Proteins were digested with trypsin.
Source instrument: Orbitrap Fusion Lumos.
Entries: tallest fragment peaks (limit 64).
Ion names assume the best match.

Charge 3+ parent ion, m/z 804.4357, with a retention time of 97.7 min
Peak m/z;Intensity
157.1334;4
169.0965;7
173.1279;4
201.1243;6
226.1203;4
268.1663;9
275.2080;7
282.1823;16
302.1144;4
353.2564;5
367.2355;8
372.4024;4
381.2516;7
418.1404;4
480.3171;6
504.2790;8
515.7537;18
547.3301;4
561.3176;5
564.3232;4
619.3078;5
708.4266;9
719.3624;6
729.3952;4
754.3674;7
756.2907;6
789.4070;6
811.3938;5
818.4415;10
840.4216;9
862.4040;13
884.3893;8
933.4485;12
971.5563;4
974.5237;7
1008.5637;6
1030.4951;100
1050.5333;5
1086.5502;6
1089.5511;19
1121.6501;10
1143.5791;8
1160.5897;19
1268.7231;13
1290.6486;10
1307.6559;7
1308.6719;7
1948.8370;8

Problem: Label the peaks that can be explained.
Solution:
169.0965  int PA
226.1203  int PAG
268.1663  int PAV
275.2080  y2
282.1823  b3
302.1144  int WD
353.2564  a4
367.2355  int PAVV
381.2516  b4
480.3171  b5
504.2790  y4
515.7537  y9(2+)
619.3078  y5
708.4266  b7
862.4040  y7
933.4485  y8
1030.4951  y9
1121.6501  b11
1143.5791  y10
1268.7231  b12
1290.6486  y11

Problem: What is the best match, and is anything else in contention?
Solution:
1. IPAVVVEKDAVFIPAGWDNDKK - firm, 99%